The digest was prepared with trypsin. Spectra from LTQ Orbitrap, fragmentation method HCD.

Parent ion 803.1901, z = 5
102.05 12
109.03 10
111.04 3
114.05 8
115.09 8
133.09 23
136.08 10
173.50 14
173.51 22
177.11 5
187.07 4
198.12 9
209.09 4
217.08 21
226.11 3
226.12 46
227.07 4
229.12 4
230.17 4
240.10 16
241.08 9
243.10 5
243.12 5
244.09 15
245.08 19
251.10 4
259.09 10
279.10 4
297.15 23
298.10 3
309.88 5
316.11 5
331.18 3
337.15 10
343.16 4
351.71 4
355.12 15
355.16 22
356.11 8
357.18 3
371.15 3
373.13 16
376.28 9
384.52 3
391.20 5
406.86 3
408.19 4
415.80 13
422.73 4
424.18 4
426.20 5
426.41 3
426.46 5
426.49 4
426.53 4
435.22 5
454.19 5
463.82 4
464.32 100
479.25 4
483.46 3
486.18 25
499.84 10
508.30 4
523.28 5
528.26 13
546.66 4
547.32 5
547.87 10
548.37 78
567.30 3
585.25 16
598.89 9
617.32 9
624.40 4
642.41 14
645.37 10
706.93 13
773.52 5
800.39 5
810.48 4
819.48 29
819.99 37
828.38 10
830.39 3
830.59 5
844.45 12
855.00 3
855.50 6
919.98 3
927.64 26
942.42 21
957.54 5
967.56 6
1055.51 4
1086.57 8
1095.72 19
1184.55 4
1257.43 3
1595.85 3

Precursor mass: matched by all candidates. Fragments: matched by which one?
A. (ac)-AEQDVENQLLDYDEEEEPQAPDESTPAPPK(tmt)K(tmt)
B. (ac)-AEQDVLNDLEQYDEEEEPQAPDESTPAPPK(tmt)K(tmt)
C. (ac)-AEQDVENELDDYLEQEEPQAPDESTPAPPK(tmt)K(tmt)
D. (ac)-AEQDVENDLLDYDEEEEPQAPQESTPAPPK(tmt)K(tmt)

The peptide is (ac)-AEQDVENDLLDYDEEEEPQAPQESTPAPPK(tmt)K(tmt) (D). Matched b and y ions per candidate: 17 for A, 17 for B, 17 for C and 22 for D.

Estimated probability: 99%
Assigned peaks: 102.05 immonium E; 114.05 b1; 136.08 immonium Y; 198.12 int PQ-CO; 217.08 int ES; 226.12 int PQ; 227.07 int DE-H2O; 229.12 int VE; 230.17 intact tag; 241.08 int EE-H2O; 243.10 b2; 244.09 int QD; 245.08 int DE; 251.10 int DY-CO; 259.09 int EE; 279.10 int DY; 297.15 int PQA; 309.88 y4+++; 337.15 int EPQ-H2O; 343.16 a3; 355.12 int EQD-H2O; 355.16 int EPQ; 357.18 int STPA; 371.15 b3; 373.13 int EQD; 376.28 y1; 415.80 y3++; 426.20 int EPQA; 464.32 y4++; 486.18 b4; 499.84 y5++; 546.66 y11+++; 548.37 y6++; 585.25 b5; 598.89 y7++; 642.41 y8++; 645.37 y14+++; 706.93 y9++; 810.48 y11-H2O++; 819.48 y11++; 819.99 y11++ 13C; 830.59 y3; 855.00 y12++; 855.50 y12++ 13C; 927.64 y4; 967.56 y14++; 1095.72 y6